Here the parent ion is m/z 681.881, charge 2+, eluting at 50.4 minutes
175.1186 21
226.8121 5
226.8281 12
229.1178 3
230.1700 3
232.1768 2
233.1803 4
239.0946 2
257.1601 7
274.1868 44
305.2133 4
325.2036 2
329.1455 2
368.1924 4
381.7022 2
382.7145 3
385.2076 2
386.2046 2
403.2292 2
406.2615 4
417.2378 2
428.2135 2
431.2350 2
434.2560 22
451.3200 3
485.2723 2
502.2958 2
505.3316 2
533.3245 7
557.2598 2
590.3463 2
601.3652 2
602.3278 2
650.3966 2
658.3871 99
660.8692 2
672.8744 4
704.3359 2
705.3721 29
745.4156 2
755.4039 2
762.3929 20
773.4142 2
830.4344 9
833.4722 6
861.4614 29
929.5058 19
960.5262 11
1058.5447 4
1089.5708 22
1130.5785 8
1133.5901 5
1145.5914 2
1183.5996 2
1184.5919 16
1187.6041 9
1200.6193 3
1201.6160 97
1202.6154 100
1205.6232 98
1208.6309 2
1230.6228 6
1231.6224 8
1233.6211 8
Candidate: [+304.2071]-EVGDGVVEVR
Chance of being right: 99%
PTMs: a TMTpro tag on the N-terminus | Chemical formula: C52[13C]7H100N14[15N]2O20 | Cleavages seen: 9 of 9 | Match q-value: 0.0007 | Protein match: Chaperone protein DnaK (dnaK, Q6MNF8) | Residues: 202-211 | Observed mass: 1361.747 Da | Peptide ends: one end was not made by the enzyme | Residues whose order the peaks leave open: none
Fragment matches:
- y(1), 175.1186
- int(VE), 229.1178
- y(2)-NH3, 257.1601
- y(2), 274.1868
- tag ion, 305.2133
- int(VGDG), 329.1455
- int(GVVE), 385.2076
- y(3)-NH3, 386.2046
- y(3), 403.2292
- a(1), 406.2615
- b(1), 434.2560
- y(4)-NH3, 485.2723
- y(4), 502.2958
- a(2), 505.3316
- b(2), 533.3245
- b(3), 590.3463
- y(5), 601.3652
- y(6), 658.3871
- p-H2O^2+, 672.8744
- b(4), 705.3721
- y(7)-H2O, 755.4039
- b(5), 762.3929
- y(7), 773.4142
- y(8), 830.4344
- a(6), 833.4722
- b(6), 861.4614
- y(9), 929.5058
- b(7), 960.5262
- b(8), 1089.5708

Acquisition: The enzyme used for digestion was trypsin. Data acquired on Orbitrap Fusion Lumos.